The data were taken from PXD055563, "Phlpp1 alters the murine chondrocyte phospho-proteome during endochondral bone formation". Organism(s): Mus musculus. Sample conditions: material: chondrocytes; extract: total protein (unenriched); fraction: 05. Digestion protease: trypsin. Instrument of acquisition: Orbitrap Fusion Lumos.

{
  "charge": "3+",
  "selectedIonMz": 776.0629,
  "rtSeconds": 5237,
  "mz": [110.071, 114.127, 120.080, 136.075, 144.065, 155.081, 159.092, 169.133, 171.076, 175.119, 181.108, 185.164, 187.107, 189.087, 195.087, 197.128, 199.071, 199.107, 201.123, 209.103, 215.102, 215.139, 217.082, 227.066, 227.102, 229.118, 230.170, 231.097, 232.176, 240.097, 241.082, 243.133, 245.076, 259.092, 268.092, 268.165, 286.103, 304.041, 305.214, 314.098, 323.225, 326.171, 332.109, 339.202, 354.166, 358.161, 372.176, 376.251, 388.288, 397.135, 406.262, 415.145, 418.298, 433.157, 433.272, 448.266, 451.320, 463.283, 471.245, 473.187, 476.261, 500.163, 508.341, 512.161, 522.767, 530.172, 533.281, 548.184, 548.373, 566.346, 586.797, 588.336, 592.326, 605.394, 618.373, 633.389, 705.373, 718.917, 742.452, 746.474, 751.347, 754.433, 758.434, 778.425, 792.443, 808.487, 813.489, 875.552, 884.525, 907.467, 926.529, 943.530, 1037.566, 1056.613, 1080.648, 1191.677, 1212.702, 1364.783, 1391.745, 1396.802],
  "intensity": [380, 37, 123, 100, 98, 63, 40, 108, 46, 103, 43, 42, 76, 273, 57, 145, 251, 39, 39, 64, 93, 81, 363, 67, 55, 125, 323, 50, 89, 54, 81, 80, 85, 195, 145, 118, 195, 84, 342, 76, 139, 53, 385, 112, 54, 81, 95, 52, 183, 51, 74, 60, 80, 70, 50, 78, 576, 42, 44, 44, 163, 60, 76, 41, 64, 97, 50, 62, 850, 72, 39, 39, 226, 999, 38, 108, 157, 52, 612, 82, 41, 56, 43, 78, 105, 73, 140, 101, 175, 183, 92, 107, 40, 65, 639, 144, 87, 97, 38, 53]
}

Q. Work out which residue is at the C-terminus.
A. Lysine, written K.

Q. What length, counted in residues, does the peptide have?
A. 19 residues in total.

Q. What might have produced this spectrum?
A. DTSEDVEELVEPVAAHGPK[TMTpro] (prob. 99%)

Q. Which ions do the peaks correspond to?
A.
m/z 110.071: imm(H)
m/z 155.081: int. GP
m/z 169.133: int. PV-CO
m/z 181.108: int. AH-CO
m/z 187.107: int. DV-CO
m/z 189.087: a2
m/z 195.087: int. HG
m/z 197.128: int. PV
m/z 199.071: b2-H2O
m/z 199.107: int. EP-CO
m/z 201.123: int. VE-CO
m/z 209.103: int. AH
m/z 215.102: int. DV
m/z 215.139: int. EL-CO
m/z 217.082: b2
m/z 227.066: int. ED-H2O
m/z 227.102: int. EP
m/z 229.118: int. VE
m/z 231.097: int. EE-CO
m/z 241.082: int. EE-H2O
m/z 243.133: int. EL
m/z 245.076: int. ED
m/z 259.092: int. EE
m/z 268.165: int. PVA
m/z 286.103: b3-H2O
m/z 305.214: cleaved tag
m/z 314.098: int. SED-H2O
m/z 326.171: int. VEP
m/z 332.109: int. SED
m/z 339.202: int. PVAA
m/z 354.166: int. EEL-H2O
m/z 358.161: int. VEE
m/z 372.176: int. EEL
m/z 415.145: b4-H2O
m/z 433.157: b4
m/z 451.320: y1
m/z 471.245: int. VEEL
m/z 473.187: int. EDVE
m/z 476.261: int. PVAAH
m/z 530.172: b5-H2O
m/z 533.281: int. PVAAHG
m/z 548.184: b5
m/z 548.373: y2
m/z 605.394: y3
m/z 742.452: y4
m/z 813.489: y5
m/z 884.525: y6
m/z 1080.648: y8
m/z 1191.677: y9-H2O

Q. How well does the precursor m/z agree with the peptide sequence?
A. Calculated m/z: 776.0626; error: +0.3 ppm.